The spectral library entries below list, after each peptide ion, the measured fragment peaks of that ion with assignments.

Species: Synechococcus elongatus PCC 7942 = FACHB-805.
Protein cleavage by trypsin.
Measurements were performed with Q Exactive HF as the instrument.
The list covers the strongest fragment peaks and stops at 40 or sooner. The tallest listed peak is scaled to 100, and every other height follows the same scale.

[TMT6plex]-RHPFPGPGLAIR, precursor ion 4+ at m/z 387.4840
> 110.072 14 H immonium
> 112.112 9
> 120.081 9 F immonium
> 143.118 6
> 157.134 20
> 158.093 8 y1-NH3
> 166.114 4
> 175.119 31 y1
> 185.129 21
> 185.165 5
> 186.153 4
> 188.160 9
> 228.181 6
> 230.170 100 cleaved tag
> 248.181 34
> 271.177 4 y2-NH3
> 272.172 6
> 288.203 8 y2
> 338.182 4
> 345.197 5
> 359.240 20 y3
> 361.718 5
> 370.232 18
> 376.276 21
> 384.229 15 b4^2
> 432.756 5 b5^2
> 447.269 9
> 451.266 4
> 461.267 31 b6^2
> 472.325 4 y4
> 489.360 18
> 490.363 23
> 506.304 4 b2-NH3
> 524.306 8
> 529.346 12 y5
> 538.304 12 b8^2
> 572.324 4
> 588.428 6
> 589.431 17
> 660.469 10
P(correct): 99%